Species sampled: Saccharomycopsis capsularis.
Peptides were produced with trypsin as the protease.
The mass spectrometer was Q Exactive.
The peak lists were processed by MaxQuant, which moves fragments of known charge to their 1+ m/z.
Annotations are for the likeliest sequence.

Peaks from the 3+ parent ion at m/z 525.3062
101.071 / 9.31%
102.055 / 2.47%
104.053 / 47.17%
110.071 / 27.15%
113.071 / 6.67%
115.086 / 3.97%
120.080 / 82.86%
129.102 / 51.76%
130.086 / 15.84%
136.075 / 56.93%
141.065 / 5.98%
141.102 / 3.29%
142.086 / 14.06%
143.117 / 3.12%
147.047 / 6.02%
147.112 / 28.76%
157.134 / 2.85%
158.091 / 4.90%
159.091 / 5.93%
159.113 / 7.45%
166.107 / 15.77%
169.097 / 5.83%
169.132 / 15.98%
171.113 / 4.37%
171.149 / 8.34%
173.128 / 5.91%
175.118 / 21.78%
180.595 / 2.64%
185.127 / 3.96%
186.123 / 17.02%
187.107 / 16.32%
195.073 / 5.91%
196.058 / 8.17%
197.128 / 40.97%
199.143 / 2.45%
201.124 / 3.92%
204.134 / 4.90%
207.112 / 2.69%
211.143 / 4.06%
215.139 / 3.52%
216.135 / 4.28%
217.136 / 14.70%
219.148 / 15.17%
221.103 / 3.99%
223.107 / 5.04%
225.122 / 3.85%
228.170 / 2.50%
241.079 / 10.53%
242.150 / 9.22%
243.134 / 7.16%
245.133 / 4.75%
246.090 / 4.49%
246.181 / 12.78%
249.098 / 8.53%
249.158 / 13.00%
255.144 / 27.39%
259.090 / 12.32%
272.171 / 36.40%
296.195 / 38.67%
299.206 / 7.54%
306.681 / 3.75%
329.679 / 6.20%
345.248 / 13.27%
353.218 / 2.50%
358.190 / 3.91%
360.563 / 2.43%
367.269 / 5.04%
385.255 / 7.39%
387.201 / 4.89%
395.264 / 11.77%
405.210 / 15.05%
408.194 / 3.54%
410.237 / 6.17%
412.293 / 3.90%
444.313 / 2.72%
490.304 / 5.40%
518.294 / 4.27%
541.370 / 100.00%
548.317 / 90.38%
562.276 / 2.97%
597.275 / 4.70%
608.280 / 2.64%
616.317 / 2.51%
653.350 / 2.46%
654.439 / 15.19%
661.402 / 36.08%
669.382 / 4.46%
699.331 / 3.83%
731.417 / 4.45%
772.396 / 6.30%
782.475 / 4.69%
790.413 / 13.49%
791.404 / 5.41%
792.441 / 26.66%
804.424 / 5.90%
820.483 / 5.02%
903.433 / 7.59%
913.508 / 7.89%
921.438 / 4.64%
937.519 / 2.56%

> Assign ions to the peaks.
y_1 at 175.118; y_2 at 272.171; y_3 at 385.255; y_4 at 548.317; y_5 at 661.402; y_6 at 792.441; b_2 at 171.113; b_3 at 299.206; b_4 at 412.293; b_7 at 782.475; b_8 at 913.508; y_1-NH3 at 158.091; y_2-NH3 at 255.144; b_3-H2O++ at 141.102; b_4-NH3 at 395.264; a_2 at 143.117; int(MLY) at 408.194; Q immonium at 101.071; E immonium at 102.055; M immonium at 104.053; Y immonium at 136.075

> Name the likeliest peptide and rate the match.
IGKLELQMLYIPR
Certainty: 90%